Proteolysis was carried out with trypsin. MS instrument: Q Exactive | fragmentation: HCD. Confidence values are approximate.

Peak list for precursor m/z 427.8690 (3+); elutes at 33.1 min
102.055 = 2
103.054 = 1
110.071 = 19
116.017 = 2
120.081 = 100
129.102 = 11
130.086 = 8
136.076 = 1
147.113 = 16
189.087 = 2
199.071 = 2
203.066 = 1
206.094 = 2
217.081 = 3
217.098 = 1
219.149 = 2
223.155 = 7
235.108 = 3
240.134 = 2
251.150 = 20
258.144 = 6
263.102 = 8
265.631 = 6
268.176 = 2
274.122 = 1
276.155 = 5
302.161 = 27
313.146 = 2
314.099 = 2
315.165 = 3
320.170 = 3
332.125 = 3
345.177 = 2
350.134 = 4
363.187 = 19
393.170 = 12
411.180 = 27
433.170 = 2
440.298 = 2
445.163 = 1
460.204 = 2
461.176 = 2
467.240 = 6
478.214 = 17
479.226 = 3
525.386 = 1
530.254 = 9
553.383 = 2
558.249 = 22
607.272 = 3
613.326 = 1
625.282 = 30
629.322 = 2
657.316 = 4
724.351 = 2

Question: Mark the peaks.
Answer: 102.055 imm(E) | 110.071 imm(H) | 120.081 imm(F) | 129.102 y1-H2O | 130.086 y1-NH3 | 147.113 y1 | 189.087 internal SE-CO | 199.071 internal SE-H2O | 203.066 internal DS | 206.094 b3(2+) | 217.081 internal SE | 223.155 a2 | 235.108 internal FD-CO | 251.150 b2 | 258.144 y2-H2O | 263.102 internal FD | 274.122 internal LC[+57.0215] | 276.155 y2 | 313.146 y5(2+) | 332.125 internal FDS-H2O | 345.177 y3-H2O | 350.134 internal FDS | 363.187 y3 | 393.170 b3-H2O | 411.180 b3 | 460.204 y4-H2O | 478.214 y4 | 530.254 a4 | 558.249 b4 | 607.272 y5-H2O | 625.282 y5 | 629.322 a5 | 657.316 b5 | 724.351 y6

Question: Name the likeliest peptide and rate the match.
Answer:
1. HLC[+57.0215]FVFDSEK [99%]